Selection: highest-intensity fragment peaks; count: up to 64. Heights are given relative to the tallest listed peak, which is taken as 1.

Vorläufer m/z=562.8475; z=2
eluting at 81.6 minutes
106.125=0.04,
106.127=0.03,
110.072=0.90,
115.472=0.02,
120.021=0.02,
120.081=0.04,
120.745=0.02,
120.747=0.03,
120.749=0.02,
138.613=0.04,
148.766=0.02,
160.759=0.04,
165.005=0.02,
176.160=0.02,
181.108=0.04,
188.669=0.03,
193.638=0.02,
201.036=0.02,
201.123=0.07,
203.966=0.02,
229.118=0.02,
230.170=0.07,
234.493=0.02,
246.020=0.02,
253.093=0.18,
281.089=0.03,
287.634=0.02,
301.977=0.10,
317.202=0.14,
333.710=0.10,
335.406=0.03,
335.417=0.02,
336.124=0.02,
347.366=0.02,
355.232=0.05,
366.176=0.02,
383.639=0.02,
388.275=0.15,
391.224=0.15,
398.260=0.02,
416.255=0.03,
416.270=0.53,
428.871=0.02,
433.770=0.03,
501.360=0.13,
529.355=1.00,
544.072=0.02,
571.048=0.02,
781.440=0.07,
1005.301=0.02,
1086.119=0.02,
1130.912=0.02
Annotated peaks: 529.355: b3+; 110.072: immonium H; 416.270: b2+; 253.093: int. HD; 391.224: b5++; 388.275: a2+; 317.202: b1+; 501.360: a3+; 333.710: b4++; 201.123: int. DI-CO; 230.170: whole tag; 781.440: b5+; 398.260: b2-H2O+; 229.118: int. DI; 366.176: int. IHD
Best match: (+229.16)-SVIHDIVL (0.75)
Neutral mass: 1123.680 Da

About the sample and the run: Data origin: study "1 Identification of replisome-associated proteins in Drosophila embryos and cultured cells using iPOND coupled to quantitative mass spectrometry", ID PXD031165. The sample derives from Drosophila melanogaster. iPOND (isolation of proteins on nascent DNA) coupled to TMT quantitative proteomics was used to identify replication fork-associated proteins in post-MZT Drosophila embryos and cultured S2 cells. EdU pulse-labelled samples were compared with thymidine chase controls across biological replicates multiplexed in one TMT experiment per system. Experimental condition: material: whole embryos; time: 3-5 h after egg laying (post-MZT); extract: iPOND streptavidin pull-down of EdU-labelled nascent chromatin; multiplexed conditions: EdU pulse and thymidine chase replicates. The protease used was trypsin. Ions fragmented via HCD.